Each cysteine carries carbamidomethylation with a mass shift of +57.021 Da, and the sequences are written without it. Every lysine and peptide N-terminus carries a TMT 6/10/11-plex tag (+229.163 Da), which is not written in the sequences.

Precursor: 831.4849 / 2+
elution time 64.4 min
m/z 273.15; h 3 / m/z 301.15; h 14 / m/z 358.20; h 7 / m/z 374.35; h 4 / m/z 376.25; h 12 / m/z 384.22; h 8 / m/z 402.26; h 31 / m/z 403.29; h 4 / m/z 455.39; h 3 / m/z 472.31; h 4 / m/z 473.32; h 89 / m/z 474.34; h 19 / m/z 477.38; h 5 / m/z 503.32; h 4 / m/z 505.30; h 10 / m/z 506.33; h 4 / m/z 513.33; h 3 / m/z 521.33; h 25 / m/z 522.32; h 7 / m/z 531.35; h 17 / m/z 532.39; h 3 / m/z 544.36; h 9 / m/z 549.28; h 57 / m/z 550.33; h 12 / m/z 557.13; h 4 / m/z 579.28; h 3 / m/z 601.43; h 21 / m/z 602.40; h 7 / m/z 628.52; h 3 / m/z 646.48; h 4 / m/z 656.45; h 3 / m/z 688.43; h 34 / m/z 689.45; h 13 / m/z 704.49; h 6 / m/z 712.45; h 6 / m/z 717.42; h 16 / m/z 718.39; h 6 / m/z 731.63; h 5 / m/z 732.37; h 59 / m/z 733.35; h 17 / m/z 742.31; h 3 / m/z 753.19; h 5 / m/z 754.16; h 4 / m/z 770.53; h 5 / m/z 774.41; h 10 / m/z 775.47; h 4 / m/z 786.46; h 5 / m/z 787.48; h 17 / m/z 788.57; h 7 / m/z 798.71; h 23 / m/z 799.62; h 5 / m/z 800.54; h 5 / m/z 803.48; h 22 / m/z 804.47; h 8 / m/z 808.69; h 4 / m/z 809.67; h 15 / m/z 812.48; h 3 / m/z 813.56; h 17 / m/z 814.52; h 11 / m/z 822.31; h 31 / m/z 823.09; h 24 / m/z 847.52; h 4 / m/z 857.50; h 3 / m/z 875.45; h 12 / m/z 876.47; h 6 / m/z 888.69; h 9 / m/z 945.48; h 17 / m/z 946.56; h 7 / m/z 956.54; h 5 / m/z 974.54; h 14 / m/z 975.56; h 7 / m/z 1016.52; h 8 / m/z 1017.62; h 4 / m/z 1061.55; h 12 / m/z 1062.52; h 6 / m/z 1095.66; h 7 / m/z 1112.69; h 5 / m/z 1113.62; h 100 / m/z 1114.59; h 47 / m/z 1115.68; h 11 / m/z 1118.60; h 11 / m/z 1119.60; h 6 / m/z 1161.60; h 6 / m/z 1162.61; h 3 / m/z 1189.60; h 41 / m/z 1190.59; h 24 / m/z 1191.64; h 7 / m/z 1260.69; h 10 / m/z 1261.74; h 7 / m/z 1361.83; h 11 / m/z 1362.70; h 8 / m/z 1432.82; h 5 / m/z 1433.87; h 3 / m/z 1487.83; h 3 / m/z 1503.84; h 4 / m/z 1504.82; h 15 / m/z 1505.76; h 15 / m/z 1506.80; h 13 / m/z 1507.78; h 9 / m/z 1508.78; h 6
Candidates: {"ATFPAGTVSGAPK": "secure, 99%"}
Formula: C70[13C]8H126N16[15N]2O21
Error: -0.1 ppm
Matched intensity: 67%
Backbone bonds with an ion: 12 of 12
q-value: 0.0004
Observed mass: 1660.955 Da
Order not fixed by the main ion series: none
Matched peaks:
ion	m/z
y10	1113.62
y2	473.32
b3	549.28
y10 isotope	1114.59
b11	1189.60
y5	688.43
parent-H2O++	822.31
b2	402.26
a3	521.33
b11 isotope	1190.59
y4	601.43
y2 isotope	474.34
y6	787.48
y8	945.48
b3-H2O	531.35
b5	717.42
b1	301.15
b8	974.54
b9	1061.55
b7	875.45
y1	376.25
b3 isotope	550.33
y12	1361.83
b10	1118.60
y11	1260.69
b6	774.41
y7	888.69
y3	544.36
y9	1016.52
b2-H2O	384.22
y12 isotope	1362.70
y11 isotope	1261.74
y6 isotope	788.57
y4 isotope	602.40
y1-H2O	358.20
b8 isotope	975.56
y10-H2O	1095.66
b9 isotope	1062.52
a11	1161.60
b7 isotope	876.47
b5 isotope	718.39
b10 isotope	1119.60
b8-H2O	956.54
y6-NH3	770.53
b2 isotope	403.29
b6 isotope	775.47
a7	847.52
b4	646.48
a2	374.35
y9 isotope	1017.62
b3-H2O isotope	532.39
a1	273.15
b7-H2O	857.50
y2-H2O	455.39

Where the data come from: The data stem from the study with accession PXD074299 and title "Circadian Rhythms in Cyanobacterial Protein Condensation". Sampled organism(s): Synechococcus elongatus PCC 7942 = FACHB-805. The sample: strain: PCC 7942; time: dusk; extract: soluble supernatant fraction. enzyme=trypsin. Fragmentation by CID; spectra measured on Orbitrap Fusion Lumos. Fragment m/z values are accurate only to about 0.5.